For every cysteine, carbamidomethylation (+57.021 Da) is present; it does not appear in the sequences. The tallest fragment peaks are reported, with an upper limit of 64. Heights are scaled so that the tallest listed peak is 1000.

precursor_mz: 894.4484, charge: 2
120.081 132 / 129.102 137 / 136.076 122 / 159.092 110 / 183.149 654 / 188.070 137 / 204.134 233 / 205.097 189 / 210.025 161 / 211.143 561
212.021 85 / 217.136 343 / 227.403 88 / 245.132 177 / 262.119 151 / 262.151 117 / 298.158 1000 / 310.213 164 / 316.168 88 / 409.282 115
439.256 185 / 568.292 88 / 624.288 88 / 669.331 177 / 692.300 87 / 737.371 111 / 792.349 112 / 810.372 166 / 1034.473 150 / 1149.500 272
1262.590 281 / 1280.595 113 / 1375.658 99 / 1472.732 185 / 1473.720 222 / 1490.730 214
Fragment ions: b3-H2O (298.158); internal PI-CO (183.149); internal PI (211.143); a2 (217.136); y11 (1262.590); y10 (1149.500); y2 (204.134); internal PILD (439.256); y13 (1472.732); b2 (245.132); y9 (1034.473); y1-H2O (129.102); imm. Y (136.076); y7 (792.349); y12 (1375.658); y5 (624.288); b3 (316.168); internal PILDE (568.292)
Likeliest peptide: MIAPILDEIAD[Dehydrated]EYQGK (low); else MIAPILDE[Dehydrated]IADEYQGK (very low); else MIAPILDEIADE[Dehydrated]YQGK (very low)
Protein match: Thioredoxin 1 (trxA, P0AA27)
Residues: 38-53
Neutral mass: 1786.882 Da

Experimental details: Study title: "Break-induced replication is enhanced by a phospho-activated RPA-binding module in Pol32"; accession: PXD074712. Species listed for the study: Escherichia coli and Saccharomyces cerevisiae. The sample: material: recombinant Trx-Pol32 RBM (aa 248-264) fusion protein expressed in E. coli; treatment: in vitro kinase reaction with TAP-tagged Cdc5. Protease used: trypsin. The instrument was Orbitrap Exploris 480, and the fragmentation method was HCD.